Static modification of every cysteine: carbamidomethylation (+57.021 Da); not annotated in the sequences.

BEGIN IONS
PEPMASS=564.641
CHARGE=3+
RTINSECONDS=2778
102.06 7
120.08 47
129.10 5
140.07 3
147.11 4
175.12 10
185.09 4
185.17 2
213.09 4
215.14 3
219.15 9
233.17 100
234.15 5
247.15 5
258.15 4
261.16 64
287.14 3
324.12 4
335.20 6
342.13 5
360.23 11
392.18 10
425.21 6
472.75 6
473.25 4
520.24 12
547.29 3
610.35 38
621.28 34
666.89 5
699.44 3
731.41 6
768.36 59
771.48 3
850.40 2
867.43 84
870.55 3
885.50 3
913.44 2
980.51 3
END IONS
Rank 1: ETEIPREELFITSK - probable, 90%
Molecular formula: C75H122N18O26
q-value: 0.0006
Protein's organism: Carnobacterium maltaromaticum
Neutral mass: 1690.901 Da
Order not shown by the fragments: E1-T2, P5-I11
Peak identities: 102.06 [a1]; 120.08 [immonium F]; 129.10 [y1-H2O]; 147.11 [y1]; 213.09 [b2-H2O]; 234.15 [y2]; 335.20 [y3]; 342.13 [b3-H2O]; 610.35 [y10^2]; 666.89 [y11^2]; 731.41 [y12^2]
Further peaks fit a co-eluting peptide: FIVFTQGCR (2+, m/z 564.29): 175.12 [y1]; 261.16 [b2]; 360.23 [b3]; 392.18 [y3]; 520.24 [y4]; 621.28 [y5]; 768.36 [y6]; 867.43 [y7]; 980.51 [y8]

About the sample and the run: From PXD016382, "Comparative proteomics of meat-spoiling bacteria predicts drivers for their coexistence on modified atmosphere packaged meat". Protease for the digest: trypsin. Instrument: Q Exactive HF-X, HCD.